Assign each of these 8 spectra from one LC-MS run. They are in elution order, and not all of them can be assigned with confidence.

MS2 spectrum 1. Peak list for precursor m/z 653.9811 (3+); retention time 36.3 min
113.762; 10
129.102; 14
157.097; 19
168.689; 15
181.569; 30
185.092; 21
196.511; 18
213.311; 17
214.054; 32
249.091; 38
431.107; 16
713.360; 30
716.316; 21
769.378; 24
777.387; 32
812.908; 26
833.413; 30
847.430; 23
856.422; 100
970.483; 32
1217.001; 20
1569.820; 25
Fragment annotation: 856.422 y16 2+, 249.091 b2, 970.483 y8, 777.387 y14 2+, 833.413 y7, 713.360 y13 2+, 812.908 y15 2+, 847.430 y16-H2O 2+, 185.092 b2-CH4SO, 157.097 GV internal, 129.102 y1-H2O
Matches:
* TM(ox)SAQIEGGVHGLHSYEK	fairly high, 90%

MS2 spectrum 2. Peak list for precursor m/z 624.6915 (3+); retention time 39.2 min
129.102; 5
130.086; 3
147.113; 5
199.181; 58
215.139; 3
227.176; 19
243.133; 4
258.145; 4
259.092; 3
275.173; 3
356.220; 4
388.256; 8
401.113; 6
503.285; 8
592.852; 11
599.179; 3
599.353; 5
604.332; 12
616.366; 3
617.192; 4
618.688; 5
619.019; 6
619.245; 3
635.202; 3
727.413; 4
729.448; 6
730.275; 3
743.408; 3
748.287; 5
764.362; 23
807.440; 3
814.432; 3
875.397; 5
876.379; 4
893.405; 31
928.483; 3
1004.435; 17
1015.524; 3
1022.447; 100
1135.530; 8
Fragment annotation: 388.256 y3, 619.019 parent-NH3 3+, 729.448 y6, 618.688 parent-H2O 3+, 147.113 y1, 599.353 b5, 129.102 y1-H2O, 727.413 b6, 356.220 y6-H2O 2+, 928.483 b8, 616.366 y5, 130.086 y1-NH3, 1015.524 b9, 814.432 b7
Matches:
* VRTLEQSNSKLEVQIK	fairly high, 85%
* none of these	very low, 15%
Looks chimeric with: LIEEC(cam)TDLQK (2+, m/z 624.81): 227.176 b2, 275.173 y2, 503.285 y4, 604.332 y5, 764.362 y6, 893.405 y7, 1022.447 y8, 1135.530 y9

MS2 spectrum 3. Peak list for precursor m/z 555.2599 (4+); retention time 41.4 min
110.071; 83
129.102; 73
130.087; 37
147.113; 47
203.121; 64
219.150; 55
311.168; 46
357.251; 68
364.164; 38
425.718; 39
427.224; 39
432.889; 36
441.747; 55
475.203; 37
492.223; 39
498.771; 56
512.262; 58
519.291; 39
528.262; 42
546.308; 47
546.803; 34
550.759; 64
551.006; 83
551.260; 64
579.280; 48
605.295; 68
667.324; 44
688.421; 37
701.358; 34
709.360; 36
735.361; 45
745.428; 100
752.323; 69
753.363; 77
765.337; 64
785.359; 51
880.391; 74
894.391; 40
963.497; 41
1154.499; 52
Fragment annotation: 110.071 Imm-H, 551.006 parent-NH3 4+, 129.102 y1-H2O, 551.260 parent-NH3 4+ iso1, 550.759 parent-H2O 4+, 765.337 y6, 512.262 b4, 1154.499 y9, 785.359 y13 2+, 147.113 y1, 894.391 y7, 492.223 y4, 364.164 y3, 130.087 y1-NH3, 475.203 y4-NH3
Matches:
* HFNIHTGEKPYEC(cam)LQC(cam)GK	fairly high, 90%

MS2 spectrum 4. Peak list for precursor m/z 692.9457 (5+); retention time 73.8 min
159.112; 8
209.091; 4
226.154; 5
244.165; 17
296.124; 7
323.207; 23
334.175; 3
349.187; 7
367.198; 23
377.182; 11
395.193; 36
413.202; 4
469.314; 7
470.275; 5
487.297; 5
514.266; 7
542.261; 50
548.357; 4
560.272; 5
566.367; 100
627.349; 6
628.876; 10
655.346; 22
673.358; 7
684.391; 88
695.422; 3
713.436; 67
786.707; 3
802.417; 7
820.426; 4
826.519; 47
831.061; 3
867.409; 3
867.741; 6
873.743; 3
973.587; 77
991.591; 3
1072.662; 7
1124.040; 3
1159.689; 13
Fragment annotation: 684.391 y12-H2O 2+, 973.587 y9-H2O, 323.207 PPK internal, 628.876 y11 2+, 487.297 y9-H2O 2+, 991.591 y9, 1124.040 y19 2+
Matches:
* GGNVFAALIQDQSEEEEEEEKHPPKPAKPEK	low, 55%
* none of these	low, 45%

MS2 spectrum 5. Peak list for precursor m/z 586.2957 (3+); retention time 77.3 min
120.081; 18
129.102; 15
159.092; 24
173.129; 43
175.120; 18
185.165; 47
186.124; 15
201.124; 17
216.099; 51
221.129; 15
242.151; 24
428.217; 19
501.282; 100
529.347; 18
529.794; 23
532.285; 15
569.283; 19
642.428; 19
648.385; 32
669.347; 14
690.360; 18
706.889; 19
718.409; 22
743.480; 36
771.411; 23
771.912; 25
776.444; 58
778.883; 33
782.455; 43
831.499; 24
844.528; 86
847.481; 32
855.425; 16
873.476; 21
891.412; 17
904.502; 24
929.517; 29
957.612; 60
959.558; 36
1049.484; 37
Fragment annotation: 173.129 a2, 1049.484 y12, 778.883 y17 2+, 159.092 Imm-W, 175.120 y1, 201.124 b2, 891.412 y10
Matches:
* SLSGLLHSASGGGASGGWR	low, 60%
* none of these	low, 40%
Looks chimeric with: LGPGAGAGFGVLR (2+, m/z 586.33): 648.385 y6, 776.444 y8, 847.481 y9, 904.502 y10

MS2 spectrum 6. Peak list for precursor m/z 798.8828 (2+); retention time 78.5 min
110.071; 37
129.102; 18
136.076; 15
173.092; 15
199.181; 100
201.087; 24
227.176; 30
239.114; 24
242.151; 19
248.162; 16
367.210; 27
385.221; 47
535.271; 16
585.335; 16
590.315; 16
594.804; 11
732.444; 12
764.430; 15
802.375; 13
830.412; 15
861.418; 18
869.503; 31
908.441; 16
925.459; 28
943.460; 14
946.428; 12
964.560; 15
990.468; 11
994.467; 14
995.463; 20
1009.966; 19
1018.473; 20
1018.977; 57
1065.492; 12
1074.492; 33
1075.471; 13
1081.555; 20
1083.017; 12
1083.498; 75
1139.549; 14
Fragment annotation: 925.459 y8, 201.087 b2, 1081.555 y10, 129.102 y1-H2O, 535.271 y5, 908.441 y8-NH3, 173.092 a2, 136.076 Imm-Y
Matches:
* AEEWGVQYVETSAK	medium, 75%
* none of these	very low, 25%

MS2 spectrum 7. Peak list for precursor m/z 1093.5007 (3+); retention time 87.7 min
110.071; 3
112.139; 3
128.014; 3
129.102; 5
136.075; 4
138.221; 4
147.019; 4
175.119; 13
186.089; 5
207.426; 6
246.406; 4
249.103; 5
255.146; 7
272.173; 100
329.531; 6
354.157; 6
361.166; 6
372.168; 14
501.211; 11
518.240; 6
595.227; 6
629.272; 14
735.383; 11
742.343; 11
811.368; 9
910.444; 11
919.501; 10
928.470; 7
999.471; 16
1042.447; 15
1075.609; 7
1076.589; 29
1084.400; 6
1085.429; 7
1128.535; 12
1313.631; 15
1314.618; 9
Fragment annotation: 272.173 y2, 372.168 b3, 629.272 b5, 175.119 y1, 1128.535 b10, 501.211 b4, 910.444 b8-H2O, 811.368 b7-H2O, 255.146 y2-NH3, 354.157 b3-H2O, 186.089 NA internal, 136.075 Imm-Y, 110.071 Imm-H
Matches:
* AYHEQLSVAEITNAC(cam)FEPANQMVKC(cam)DPR	fairly high, 90%

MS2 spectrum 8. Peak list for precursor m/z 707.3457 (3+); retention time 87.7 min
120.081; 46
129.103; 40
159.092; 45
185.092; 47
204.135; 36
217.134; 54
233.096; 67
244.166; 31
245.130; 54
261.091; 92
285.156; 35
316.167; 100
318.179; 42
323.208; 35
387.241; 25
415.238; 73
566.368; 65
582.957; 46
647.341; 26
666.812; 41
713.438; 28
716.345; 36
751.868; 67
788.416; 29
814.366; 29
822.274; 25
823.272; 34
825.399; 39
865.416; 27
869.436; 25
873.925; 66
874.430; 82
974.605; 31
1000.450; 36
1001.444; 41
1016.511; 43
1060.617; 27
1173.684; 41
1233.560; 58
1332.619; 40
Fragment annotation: 316.167 PFA internal, 261.091 b2, 874.430 y16 2+ iso1, 415.238 PFAV internal, 233.096 a2, 751.868 y14 2+, 873.925 y16 2+, 1233.560 y11, 120.081 Imm-F, 582.957 y16 3+, 318.179 y3, 666.812 y12 2+, 129.103 y1-H2O, 1332.619 y12, 825.399 y15 2+, 204.135 y2, 716.345 y13 2+, 788.416 b7, 865.416 y16-NH3 2+
Matches:
* EMIPFAVVGSDHEYQVNGK	high, 99%

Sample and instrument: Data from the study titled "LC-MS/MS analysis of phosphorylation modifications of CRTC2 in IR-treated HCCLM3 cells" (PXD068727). Taxon: Homo sapiens. The study sought interaction partners and phosphorylation sites of CRTC2 after DNA damage. The sample: strain: HCCLM3; material: cells; treatment: ionizing irradiation; extract: CRTC2 pull-down, tryptic digest. The protease here was trypsin. Instrument: Orbitrap Eclipse, HCD.